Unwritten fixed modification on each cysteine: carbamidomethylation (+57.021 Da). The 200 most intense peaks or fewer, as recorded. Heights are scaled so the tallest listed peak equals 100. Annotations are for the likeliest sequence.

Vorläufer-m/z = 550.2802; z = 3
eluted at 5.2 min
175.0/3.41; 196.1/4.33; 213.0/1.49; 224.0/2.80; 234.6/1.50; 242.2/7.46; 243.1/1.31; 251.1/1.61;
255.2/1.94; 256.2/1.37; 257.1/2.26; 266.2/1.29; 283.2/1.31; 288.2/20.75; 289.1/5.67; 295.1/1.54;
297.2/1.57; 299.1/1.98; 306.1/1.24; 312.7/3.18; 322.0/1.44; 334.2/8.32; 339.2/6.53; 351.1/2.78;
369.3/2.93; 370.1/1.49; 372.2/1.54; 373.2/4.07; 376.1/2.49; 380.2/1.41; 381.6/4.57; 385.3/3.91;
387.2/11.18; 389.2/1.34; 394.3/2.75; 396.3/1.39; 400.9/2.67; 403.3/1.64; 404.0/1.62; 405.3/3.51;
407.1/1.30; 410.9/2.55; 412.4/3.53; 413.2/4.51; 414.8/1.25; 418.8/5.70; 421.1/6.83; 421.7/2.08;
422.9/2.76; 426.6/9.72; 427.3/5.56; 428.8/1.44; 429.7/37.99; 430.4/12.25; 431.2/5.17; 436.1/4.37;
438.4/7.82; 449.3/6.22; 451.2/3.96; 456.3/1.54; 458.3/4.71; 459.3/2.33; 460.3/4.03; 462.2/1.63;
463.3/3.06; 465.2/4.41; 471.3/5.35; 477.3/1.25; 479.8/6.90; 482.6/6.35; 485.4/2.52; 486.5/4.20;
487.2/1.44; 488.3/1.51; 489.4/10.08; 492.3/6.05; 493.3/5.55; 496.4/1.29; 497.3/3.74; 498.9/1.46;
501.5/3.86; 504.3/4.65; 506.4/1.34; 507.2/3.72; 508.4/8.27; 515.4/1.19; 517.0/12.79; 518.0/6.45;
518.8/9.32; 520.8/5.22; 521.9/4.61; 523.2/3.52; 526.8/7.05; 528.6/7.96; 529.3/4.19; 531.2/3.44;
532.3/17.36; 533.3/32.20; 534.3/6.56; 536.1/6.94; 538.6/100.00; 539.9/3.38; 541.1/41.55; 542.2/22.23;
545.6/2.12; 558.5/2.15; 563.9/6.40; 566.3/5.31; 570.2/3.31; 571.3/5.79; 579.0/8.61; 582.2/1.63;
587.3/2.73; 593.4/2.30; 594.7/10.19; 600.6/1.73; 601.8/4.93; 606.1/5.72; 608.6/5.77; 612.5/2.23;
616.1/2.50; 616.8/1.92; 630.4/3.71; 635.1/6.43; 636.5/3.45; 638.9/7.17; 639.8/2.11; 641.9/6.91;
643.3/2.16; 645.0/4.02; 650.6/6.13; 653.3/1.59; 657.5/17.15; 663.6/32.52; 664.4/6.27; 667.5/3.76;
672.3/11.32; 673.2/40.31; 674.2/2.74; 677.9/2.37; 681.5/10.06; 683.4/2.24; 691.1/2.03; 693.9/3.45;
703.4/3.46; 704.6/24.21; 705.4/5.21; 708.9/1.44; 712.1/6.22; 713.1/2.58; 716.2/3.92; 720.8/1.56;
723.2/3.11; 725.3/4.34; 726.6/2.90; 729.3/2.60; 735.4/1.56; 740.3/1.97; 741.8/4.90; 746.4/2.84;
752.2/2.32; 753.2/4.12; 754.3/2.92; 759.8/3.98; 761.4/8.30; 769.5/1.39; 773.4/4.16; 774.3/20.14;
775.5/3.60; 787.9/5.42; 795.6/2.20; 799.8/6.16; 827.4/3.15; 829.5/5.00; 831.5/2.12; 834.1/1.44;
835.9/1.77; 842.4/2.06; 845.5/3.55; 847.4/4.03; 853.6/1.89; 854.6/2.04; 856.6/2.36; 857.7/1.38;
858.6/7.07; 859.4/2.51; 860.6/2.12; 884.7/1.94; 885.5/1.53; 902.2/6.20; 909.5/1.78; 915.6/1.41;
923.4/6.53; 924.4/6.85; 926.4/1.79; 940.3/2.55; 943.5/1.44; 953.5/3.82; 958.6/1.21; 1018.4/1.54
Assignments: 288.2 y2+; 761.4 y6+; 858.6 y7+; 429.7 y7++; 426.6 y11+++; 704.6 y12++; 242.2 b2+; 373.2 b3+; 681.5 b12++; 489.4 y8-H2O++; 774.3 b7-NH3+; 387.2 b7-H2O++; 672.3 b12-H2O++; 775.5 b7-NH3+ isotope; 859.4 y7+ isotope
Peptide candidates:
* QLMHSGHPSEKEIR (90%)
Elemental formula: C69H113N23O22S
Explained intensity: 17%
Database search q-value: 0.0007
Protein match: Spectrin beta chain (Sptbn1, A6JQC5)
Observed mass: 1647.819 Da
Residues the ladder does not order: Q1-L2, H4-H7, S9-E12, I13-R14

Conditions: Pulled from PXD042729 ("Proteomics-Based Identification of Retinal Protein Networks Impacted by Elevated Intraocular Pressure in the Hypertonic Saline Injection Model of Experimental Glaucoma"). This sample is of Rattus norvegicus origin. The sample: strain: Brown Norway; material: retina; health: ocular hypertension; treatment: hypertonic saline episcleral vein injection; time: 3 weeks after ocular hypertension. For digestion, trypsin was used. Spectrometer: LTQ Orbitrap Velos. Fragment tolerance: 0.5 m/z.